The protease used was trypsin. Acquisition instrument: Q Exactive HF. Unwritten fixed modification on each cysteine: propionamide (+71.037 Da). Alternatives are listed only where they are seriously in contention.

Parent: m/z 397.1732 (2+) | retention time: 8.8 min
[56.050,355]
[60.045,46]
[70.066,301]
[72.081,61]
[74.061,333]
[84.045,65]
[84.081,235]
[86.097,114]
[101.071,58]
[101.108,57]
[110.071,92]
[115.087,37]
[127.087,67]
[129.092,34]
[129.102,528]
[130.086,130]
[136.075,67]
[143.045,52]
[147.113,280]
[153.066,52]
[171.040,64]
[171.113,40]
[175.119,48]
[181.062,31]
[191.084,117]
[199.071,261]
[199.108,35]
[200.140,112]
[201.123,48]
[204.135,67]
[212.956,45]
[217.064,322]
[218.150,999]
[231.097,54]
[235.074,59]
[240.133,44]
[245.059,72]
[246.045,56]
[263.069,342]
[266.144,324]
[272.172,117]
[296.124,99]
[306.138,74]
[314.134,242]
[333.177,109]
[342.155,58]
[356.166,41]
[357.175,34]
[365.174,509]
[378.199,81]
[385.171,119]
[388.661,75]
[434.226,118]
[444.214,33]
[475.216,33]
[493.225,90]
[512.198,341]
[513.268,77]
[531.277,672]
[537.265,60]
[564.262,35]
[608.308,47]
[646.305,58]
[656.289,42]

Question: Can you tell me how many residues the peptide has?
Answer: 7 residues long.

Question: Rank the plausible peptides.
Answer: {"M(ox)DPTDAK": "almost certain"}

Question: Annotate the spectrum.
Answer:
218.150 y2
531.277 y5
129.102 y1-H2O
365.174 p-CH4SO++
263.069 b2
512.198 b5-CH4SO
74.061 imm T
266.144 y5++
70.066 imm P
147.113 y1
199.071 b2-CH4SO
314.134 int DPT
84.081 imm K-NH3
130.086 y1-NH3
385.171 int PTDA
434.226 y4
200.140 y2-H2O
333.177 y3
296.124 b3-CH4SO
513.268 y5-H2O
388.661 p-NH3++
245.059 b2-H2O
235.074 a2
646.305 y6
101.108 imm K
201.123 y2-NH3

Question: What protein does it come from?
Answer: Hsp90 co-chaperone Cdc37 (CDC37, Q5EAC6), residues 326 to 332.